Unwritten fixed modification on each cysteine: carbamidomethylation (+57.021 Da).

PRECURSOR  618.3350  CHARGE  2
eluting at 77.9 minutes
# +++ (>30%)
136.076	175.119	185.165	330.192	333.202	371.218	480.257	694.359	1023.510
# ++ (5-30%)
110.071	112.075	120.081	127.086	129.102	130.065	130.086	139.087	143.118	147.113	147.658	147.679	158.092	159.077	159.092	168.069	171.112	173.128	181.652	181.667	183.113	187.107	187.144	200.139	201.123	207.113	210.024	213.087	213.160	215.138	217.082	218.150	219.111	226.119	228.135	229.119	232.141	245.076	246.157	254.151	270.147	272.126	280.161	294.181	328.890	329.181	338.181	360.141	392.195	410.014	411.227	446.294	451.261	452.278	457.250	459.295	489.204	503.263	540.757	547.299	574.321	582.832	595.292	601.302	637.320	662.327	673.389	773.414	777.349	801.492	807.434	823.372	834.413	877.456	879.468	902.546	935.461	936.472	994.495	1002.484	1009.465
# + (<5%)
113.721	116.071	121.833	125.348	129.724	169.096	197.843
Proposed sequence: LVSEIVDAYAR
Probability correct: 99%
Modified residues: none; Calculated monoisotopic mass: 1234.6558 Da; Organism: Mycobacterium tuberculosis; Measured neutral mass: 1234.655 Da; Order not fixed by the main ion series: L1-V2, A8-Y9
Matched peaks:
  136.076 immonium Y
  158.092 y1-NH3
  175.119 y1
  185.165 a2
  213.160 b2
  246.157 y2
  392.195 y3-NH3
  411.227 b4-H2O
  480.257 y4
  503.263 y9-H2O++
  595.292 y5
  694.359 y6
  807.434 y7
  936.472 y8
  1023.510 y9

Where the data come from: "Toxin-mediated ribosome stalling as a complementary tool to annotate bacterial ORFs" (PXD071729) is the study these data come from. Derived from Mycobacterium tuberculosis H37Rv. For digestion, trypsin was used. Data were collected on Orbitrap Eclipse.